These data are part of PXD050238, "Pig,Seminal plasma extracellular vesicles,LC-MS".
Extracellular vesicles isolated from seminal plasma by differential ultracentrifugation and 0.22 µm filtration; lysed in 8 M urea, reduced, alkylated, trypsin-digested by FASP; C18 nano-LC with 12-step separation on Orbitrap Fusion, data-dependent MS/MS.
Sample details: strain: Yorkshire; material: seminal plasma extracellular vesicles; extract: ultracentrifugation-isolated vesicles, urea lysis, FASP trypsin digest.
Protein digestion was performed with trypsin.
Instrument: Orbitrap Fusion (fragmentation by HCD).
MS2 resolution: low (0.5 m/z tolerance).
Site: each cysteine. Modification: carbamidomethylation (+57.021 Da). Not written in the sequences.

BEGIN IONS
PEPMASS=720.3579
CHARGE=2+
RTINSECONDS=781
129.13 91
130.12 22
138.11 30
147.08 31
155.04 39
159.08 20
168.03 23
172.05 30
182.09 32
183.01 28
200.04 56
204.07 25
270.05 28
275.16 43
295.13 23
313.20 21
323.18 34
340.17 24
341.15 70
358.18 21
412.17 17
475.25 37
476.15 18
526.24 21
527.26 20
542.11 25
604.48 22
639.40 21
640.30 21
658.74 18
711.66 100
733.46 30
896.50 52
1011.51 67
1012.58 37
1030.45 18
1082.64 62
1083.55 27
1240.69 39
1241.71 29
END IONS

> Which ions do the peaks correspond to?
711.66 = precursor-H2O 2+, 129.13 = y1-H2O, 341.15 = b4-NH3, 1011.51 = y8, 1082.64 = y9, 200.04 = b2, 896.50 = y7, 275.16 = y2, 1240.69 = y11, 475.25 = y4, 1012.58 = y8 isotope, 182.09 = b2-H2O, 147.08 = y1, 172.05 = a2, 733.46 = y6, 1241.71 = y11 isotope, 270.05 = b3-NH3, 1083.55 = y9 isotope, 542.11 = y9 2+, 340.17 = b4-H2O, 604.48 = y5, 526.24 = b6-H2O, 358.18 = b4, 412.17 = b5-NH3

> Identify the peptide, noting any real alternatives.
QASAADYEETVKK
Confidence in the match: firm, 99%

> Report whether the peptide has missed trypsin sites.
The count is 1, after K12.

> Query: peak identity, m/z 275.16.
Ion y2 is the peak at m/z 275.16: the last 2 residues (KK), charge 1+.